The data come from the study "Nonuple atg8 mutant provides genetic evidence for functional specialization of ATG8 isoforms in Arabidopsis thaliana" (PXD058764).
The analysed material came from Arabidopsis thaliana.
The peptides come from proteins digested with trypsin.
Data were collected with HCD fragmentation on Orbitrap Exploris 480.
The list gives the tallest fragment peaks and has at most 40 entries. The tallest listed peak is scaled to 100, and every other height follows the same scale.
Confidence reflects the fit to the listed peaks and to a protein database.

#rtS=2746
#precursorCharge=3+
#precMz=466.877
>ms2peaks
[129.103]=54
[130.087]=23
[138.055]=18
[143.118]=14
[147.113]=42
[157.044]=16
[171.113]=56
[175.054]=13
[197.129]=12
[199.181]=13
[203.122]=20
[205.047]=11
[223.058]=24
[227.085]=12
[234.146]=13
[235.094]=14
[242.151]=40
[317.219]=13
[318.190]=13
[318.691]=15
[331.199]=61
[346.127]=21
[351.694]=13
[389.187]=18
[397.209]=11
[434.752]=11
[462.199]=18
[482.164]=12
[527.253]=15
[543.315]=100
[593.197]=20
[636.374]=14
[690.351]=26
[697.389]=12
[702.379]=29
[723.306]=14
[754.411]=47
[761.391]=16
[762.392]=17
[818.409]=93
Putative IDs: {"T[Dehydrated]C[Methylthio]LLQNDHDPSK": "35%"}
Fragment matches:
147.113,y1+
234.146,y2+
331.199,y3+
527.253,y9++
346.127,b3+
129.103,y1-H2O+
130.087,y1-NH3+
462.199,y8-NH3++
205.047,a2+
482.164,internal-NDHD